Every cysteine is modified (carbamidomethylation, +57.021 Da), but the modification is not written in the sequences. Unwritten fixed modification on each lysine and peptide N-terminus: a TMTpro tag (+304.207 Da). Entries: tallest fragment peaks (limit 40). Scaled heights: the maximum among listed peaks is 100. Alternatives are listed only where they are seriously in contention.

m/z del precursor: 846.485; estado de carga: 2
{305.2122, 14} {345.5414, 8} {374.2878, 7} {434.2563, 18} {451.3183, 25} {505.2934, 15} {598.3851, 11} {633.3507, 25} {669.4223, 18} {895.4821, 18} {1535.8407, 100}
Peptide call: EAQVYQAFK
Certainty: almost certain, 99%
Monoisotopic mass: 1690.9540 Da; Intensity explained: 56%; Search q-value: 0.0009; Protein: Succinate--CoA ligase [GDP-forming] subunit beta, mitochondrial (SUCLG2, Q96I99); Location: 339-347; Organism: Homo sapiens; Neutral mass: 1690.955 Da; Order not shown by the fragments: V4-Y5
Fragment ions: 305.2122 -> cleaved tag | 434.2563 -> b1 | 451.3183 -> y1 | 505.2934 -> b2 | 598.3851 -> y2 | 633.3507 -> b3 | 669.4223 -> y3 | 895.4821 -> b5

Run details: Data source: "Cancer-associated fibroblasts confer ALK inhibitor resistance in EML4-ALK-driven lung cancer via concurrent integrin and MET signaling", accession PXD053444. Source species: Homo sapiens. Experimental condition: run type: fraction series; extract: whole proteome (no phospho-enrichment); tmt channels: vehicle (DMSO) or ALK inhibitor (AL1), monoculture or coculture with fibroblasts, 4 replicates each; fraction: 16. Digestion: trypsin. Instrument for these spectra: Q Exactive.